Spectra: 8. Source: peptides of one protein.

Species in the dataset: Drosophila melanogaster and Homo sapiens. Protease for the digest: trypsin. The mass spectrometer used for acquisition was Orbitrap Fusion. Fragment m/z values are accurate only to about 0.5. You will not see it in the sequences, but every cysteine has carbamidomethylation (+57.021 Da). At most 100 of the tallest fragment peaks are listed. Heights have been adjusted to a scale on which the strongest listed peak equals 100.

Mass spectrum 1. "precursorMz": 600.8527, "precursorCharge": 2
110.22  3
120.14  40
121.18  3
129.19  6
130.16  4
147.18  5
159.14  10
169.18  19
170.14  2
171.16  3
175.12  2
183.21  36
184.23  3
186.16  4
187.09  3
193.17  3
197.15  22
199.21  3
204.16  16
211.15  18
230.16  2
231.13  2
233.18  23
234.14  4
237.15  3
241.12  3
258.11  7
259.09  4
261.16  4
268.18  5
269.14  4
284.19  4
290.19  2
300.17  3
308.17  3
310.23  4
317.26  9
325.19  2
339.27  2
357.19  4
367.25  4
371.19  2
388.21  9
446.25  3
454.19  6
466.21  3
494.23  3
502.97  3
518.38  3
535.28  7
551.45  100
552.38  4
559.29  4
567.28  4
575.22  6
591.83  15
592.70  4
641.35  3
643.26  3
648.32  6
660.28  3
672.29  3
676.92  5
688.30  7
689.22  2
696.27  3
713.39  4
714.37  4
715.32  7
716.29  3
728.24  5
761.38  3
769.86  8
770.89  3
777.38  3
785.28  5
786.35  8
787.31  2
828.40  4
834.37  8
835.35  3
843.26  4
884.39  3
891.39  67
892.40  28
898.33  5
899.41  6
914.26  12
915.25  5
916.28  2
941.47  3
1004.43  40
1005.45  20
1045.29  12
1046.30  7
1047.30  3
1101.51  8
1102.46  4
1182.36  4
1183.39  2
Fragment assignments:
147.18  y1 +K
204.16  y2 +G
317.26  y3 +L
388.21  y4 +A
777.38  y7 +ELF
834.37  y8 +G
891.39  y9 +G
1004.43  y10 +L
1101.51  y11 +P
551.45  y11++
197.15  b2 +VP
310.23  b3 +L
367.25  b4 +G
884.39  b9
300.17  y3-NH3
371.19  y4-NH3
169.18  a2
591.83  parent-H2O++
120.14  immonium F
835.35  y8 iso1
892.40  y9 iso1
1005.45  y10 iso1
1102.46  y11 iso1
Potential peptides:
1. VPLGGELFALGK, confident

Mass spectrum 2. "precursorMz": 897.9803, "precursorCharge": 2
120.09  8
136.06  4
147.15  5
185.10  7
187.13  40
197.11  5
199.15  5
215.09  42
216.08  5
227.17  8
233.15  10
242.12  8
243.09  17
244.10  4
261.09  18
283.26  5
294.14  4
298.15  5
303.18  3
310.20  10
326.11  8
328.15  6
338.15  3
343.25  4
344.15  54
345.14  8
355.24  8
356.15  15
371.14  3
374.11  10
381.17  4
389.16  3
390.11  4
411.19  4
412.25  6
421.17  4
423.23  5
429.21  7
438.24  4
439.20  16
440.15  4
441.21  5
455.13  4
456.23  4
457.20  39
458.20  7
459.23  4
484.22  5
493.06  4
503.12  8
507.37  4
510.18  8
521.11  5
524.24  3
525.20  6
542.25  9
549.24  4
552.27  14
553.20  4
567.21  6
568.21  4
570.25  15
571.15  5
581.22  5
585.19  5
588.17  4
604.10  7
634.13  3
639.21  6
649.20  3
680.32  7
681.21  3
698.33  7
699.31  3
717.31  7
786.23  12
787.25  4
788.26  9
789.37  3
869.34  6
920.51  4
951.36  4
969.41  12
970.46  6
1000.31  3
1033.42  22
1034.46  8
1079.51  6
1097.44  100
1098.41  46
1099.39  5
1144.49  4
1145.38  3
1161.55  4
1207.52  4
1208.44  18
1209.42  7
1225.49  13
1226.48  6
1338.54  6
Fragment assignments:
147.15  y1 +K
310.20  y2 +Y
381.17  y3 +A
510.18  y4 +E
639.21  y5 +E
786.23  y6 +F
1097.44  y9 +PTI
549.24  y9++
1225.49  y10 +Q
1338.54  y11 +L
215.09  b2 +TL
344.15  b3 +E
457.20  b4 +L
570.25  b5 +L
698.33  b6 +Q
1079.51  y9-H2O
1207.52  y10-H2O
1208.44  y10-NH3
197.11  b2-H2O
326.11  b3-H2O
439.20  b4-H2O
552.27  b5-H2O
680.32  b6-H2O
187.13  a2
429.21  a4
542.25  a5
120.09  immonium F
136.06  immonium Y
440.15  b4-H2O iso1
458.20  b4 iso1
553.20  b5-H2O iso1
571.15  b5 iso1
699.31  b6 iso1
787.25  y6 iso1
1098.41  y9 iso1
1209.42  y10-NH3 iso1
1226.48  y10 iso1
Potential peptides:
1. TLELLQPTIFEEAYK, confident

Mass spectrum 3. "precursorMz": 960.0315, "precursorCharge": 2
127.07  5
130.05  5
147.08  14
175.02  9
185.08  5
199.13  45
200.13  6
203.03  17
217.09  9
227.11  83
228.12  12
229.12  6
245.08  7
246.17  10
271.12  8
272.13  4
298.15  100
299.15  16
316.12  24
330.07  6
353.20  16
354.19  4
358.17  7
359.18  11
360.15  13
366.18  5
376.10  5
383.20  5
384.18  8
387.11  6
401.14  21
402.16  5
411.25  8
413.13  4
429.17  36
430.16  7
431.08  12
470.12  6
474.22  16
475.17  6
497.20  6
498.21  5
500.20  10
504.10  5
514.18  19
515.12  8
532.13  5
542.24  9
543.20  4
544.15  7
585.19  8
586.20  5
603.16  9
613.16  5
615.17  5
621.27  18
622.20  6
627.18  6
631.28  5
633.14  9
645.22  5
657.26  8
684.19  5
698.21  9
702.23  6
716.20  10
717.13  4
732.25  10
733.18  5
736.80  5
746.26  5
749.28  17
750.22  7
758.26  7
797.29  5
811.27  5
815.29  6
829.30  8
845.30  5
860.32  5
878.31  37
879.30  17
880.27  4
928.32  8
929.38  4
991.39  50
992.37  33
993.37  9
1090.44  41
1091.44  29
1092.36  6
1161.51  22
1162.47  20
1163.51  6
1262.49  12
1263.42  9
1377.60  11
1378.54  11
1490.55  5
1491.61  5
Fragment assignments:
147.08  y1 +K
246.17  y2 +V
359.18  y3 +L
474.22  y4 +D
621.27  y5 +F
749.28  y6 +Q
878.31  y7 +E
991.39  y8 +L
1090.44  y9 +V
1161.51  y10 +A
1262.49  y11 +T
1377.60  y12 +D
227.11  b2 +LL
298.15  b3 +A
429.17  b4 +M
542.24  b5 +L
657.26  b6 +D
758.26  b7 +T
829.30  b8 +A
928.32  b9 +V
130.05  y1-NH3
603.16  y5-H2O
732.25  y6-NH3
860.32  y7-H2O
411.25  b4-H2O
199.13  a2
401.14  a4
514.18  a5
430.16  b4 iso1
475.17  y4 iso1
622.20  y5 iso1
733.18  y6-NH3 iso1
750.22  y6 iso1
879.30  y7 iso1
929.38  b9 iso1
992.37  y8 iso1
1091.44  y9 iso1
1162.47  y10 iso1
1263.42  y11 iso1
1378.54  y12 iso1
Potential peptides:
1. LLAMLDTAVLEQFDLVK, confident

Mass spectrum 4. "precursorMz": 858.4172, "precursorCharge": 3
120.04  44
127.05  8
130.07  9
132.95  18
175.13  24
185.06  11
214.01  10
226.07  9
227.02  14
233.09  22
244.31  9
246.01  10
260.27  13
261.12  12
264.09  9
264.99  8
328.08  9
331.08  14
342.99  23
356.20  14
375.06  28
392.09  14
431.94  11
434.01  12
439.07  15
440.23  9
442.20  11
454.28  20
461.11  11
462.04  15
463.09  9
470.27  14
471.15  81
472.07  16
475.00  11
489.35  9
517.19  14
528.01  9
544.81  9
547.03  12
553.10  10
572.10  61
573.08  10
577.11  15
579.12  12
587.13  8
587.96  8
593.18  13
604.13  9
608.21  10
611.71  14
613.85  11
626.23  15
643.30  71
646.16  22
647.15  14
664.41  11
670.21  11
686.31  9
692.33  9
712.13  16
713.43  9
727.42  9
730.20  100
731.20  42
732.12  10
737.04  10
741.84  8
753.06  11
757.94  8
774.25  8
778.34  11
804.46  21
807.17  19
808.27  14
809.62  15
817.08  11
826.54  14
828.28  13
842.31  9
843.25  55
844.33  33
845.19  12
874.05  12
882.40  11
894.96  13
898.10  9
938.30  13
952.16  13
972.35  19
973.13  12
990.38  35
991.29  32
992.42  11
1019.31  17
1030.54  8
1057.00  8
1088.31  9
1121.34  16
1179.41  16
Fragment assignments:
246.01  y2 +AR
471.15  y4 +PQ
572.10  y5 +T
643.30  y6 +A
730.20  y7 +S
843.25  y8 +L
990.38  y9 +F
1121.34  y10 +M
375.06  b3 +IFN
462.04  b4 +S
593.18  b5 +M
807.17  b7 +VD
1019.31  b9 +IV
1179.41  b10 +C
972.35  y9-H2O
120.04  immonium F
472.07  y4 iso1
573.08  y5 iso1
731.20  y7 iso1
844.33  y8 iso1
Potential peptides:
1. IFNSMVDIVCLCMFLSATPQAR, confident

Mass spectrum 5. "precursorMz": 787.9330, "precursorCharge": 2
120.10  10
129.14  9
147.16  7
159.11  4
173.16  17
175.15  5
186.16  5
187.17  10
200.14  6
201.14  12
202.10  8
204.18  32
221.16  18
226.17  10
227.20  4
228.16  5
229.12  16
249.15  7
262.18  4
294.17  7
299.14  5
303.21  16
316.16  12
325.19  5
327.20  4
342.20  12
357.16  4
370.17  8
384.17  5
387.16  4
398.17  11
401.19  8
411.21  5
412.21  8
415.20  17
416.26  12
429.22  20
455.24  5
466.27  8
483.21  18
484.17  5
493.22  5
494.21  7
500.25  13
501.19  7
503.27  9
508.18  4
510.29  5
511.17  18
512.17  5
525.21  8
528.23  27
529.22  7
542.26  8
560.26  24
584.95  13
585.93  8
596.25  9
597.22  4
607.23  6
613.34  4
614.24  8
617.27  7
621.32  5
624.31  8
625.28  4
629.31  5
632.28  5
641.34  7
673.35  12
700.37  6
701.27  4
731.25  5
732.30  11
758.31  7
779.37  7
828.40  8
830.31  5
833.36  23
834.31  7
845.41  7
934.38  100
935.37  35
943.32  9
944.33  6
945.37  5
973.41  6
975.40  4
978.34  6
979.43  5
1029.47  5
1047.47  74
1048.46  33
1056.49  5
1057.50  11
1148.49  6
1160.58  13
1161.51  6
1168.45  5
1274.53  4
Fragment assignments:
147.16  y1 +K
204.18  y2 +G
303.21  y3 +V
416.26  y4 +L
503.27  y5 +S
560.26  y6 +G
673.35  y7 +L
833.36  y8 +C
934.38  y9 +T
1047.47  y10 +I
1160.58  y11 +L
187.17  b2 +VS
415.20  b4 +NN
528.23  b5 +L
641.34  b6 +I
542.26  y6-H2O
1029.47  y10-H2O
510.29  b5-H2O
511.17  b5-NH3
624.31  b6-NH3
159.11  a2
387.16  a4
500.25  a5
613.34  a6
398.17  y4-H2O or b4-NH3
512.17  b5-NH3 iso1
529.22  b5 iso1
625.28  b6-NH3 iso1
834.31  y8 iso1
935.37  y9 iso1
1048.46  y10 iso1
1161.51  y11 iso1
Potential peptides:
1. VSNNLITCLGSLVGK, confident

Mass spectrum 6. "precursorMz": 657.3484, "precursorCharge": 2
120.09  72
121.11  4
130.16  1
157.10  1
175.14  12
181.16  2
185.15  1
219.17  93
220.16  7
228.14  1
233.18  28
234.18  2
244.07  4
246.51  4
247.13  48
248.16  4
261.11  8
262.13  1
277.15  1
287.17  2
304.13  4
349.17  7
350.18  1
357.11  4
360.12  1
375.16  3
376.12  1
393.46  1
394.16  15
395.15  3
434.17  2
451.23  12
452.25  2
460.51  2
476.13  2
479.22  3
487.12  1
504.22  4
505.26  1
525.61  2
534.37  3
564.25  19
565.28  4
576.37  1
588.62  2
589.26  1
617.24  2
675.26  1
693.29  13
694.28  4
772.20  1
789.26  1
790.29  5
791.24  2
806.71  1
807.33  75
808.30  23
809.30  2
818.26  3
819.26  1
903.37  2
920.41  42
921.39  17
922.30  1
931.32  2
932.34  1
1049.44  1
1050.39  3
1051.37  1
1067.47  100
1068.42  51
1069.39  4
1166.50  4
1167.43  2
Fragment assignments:
175.14  y1 +R
304.13  y2 +E
451.23  y3 +F
564.25  y4 +L
693.29  y5 +E
807.33  y6 +N
920.41  y7 +I
1067.47  y8 +F
534.37  y8++
1166.50  y9 +V
247.13  b2 +FV
394.16  b3 +F
790.29  y6-NH3
903.37  y7-NH3
1050.39  y8-NH3
219.17  a2
479.22  a4
395.15  b3 iso1
452.25  y3 iso1
565.28  y4 iso1
694.28  y5 iso1
791.24  y6-NH3 iso1
808.30  y6 iso1
921.39  y7 iso1
1051.37  y8-NH3 iso1
1068.42  y8 iso1
1167.43  y9 iso1
Potential peptides:
1. FVFINELFER, confident

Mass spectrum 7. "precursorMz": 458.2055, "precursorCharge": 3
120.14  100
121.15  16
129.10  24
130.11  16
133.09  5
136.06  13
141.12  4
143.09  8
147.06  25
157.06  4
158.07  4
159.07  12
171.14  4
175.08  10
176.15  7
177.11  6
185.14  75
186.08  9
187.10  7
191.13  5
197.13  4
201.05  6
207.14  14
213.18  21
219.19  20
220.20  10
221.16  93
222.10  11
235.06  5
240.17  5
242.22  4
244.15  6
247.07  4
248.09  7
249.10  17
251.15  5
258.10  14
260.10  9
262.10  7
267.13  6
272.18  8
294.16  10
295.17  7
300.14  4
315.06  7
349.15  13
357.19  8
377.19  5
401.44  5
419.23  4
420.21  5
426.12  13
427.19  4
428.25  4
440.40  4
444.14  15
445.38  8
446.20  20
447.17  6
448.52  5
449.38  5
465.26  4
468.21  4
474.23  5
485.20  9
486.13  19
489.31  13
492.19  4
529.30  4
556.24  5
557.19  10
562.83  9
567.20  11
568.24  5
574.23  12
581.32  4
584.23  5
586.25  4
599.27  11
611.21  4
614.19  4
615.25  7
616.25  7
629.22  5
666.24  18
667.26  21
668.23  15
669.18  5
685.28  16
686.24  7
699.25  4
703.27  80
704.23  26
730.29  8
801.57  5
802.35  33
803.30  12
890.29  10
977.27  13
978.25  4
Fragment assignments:
147.06  y1 +K
262.10  y2 +D
349.15  y3 +S
175.08  y3++
486.13  y4 +H
599.27  y5 +L
300.14  y5++
730.29  y6 +M
890.29  y7 +C
977.27  y8 +S
489.31  y8++
562.83  y9++ +F
249.10  b2 +TF
444.14  b7++
556.24  b9++ +HS
129.10  y1-H2O
468.21  y4-H2O
221.16  a2
120.14  immonium F
978.25  y8 iso1
Potential peptides:
1. TFFSCMLHSDK, confident

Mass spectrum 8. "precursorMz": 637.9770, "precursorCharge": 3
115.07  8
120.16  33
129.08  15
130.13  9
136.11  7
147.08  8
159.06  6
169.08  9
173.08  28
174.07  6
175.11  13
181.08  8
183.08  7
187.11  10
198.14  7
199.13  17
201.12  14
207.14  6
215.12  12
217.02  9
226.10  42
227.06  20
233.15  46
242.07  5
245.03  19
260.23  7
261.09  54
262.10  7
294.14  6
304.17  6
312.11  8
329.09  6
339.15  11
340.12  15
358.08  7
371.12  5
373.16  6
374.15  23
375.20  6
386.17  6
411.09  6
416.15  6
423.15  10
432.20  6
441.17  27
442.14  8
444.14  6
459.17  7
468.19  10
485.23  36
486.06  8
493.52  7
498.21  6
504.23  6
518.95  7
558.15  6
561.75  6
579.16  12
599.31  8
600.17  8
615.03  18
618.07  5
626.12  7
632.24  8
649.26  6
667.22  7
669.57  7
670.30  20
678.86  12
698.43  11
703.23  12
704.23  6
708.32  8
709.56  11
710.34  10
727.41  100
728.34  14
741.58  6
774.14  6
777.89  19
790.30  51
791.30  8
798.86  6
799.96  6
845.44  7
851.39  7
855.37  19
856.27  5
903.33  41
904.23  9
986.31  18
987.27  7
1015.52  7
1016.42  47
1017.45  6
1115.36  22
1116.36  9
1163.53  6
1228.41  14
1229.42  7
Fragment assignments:
175.11  y1 +R
304.17  y2 +E
432.20  y3 +K
579.16  y4 +F
708.32  y5 +E
855.37  y6 +F
986.31  y7 +M
493.52  y7++
1115.36  y8 +E
558.15  y8++
1228.41  y9 +I
615.03  y9++
678.86  y10++ +Q
727.41  y11++ +P
485.23  y11+++
777.89  y12++ +T
245.03  b2 +ED
358.08  b3 +L
459.17  b4 +T
340.12  b3-H2O
441.17  b4-H2O
217.02  a2 or y3++
120.16  immonium F
442.14  b4-H2O iso1
856.27  y6 iso1
987.27  y7 iso1
1116.36  y8 iso1
1229.42  y9 iso1
Potential peptides:
1. EDLTPQIEMFEFKER, confident

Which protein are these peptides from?
Integrator complex subunit 1 (IntS1, Q9W1C5, Drosophila melanogaster).